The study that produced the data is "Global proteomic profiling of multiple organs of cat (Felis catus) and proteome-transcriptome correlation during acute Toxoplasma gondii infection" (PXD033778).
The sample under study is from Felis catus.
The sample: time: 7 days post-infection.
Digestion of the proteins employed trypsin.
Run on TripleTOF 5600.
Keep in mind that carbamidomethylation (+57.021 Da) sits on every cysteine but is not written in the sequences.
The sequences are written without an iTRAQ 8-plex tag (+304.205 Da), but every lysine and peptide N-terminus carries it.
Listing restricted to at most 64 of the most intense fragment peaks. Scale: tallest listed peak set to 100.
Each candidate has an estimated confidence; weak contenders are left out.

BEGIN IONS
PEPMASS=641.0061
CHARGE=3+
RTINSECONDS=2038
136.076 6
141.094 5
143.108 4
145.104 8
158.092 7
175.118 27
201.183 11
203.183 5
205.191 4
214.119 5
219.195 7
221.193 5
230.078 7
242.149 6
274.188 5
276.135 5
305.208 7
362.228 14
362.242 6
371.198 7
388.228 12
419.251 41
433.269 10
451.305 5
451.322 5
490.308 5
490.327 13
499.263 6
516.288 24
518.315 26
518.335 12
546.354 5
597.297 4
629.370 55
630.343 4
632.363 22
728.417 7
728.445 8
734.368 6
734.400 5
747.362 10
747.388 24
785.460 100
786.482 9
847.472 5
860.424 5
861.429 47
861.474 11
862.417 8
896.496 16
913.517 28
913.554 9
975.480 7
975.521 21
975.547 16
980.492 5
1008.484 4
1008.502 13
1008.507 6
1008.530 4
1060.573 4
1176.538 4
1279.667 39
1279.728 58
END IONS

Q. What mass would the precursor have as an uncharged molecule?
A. The m/z less the proton mass (1.00728), all multiplied by 3, is 1919.996 Da.

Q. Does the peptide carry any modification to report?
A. No reportable modification.

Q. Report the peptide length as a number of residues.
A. The peptide has 15 residues.

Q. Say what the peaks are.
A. 785.460 [y7], 629.370 [y5], 861.429 [b6], 419.251 [b2], 913.517 [y8], 175.118 [y1], 518.315 [b3], 516.288 [y4], 747.388 [b5], 632.363 [b4], 896.496 [y8-NH3], 362.228 [b1], 490.327 [a3], 388.228 [y3], 728.445 [y6], 230.078 [internal ND], 158.092 [y1-NH3], 371.198 [y3-NH3], 1008.507 [b7], 499.263 [y4-NH3], 242.149 [internal LQ], 274.188 [y2], 276.135 [internal FQ], 214.119 [internal VN], 1176.538 [b9-NH3], 1060.573 [y9]

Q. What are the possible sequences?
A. GGVNDNFQGVLQNVR (0.99)

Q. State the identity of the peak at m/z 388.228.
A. The signal at m/z 388.228 is annotated y3: the last 3 residues (NVR), charge 1+.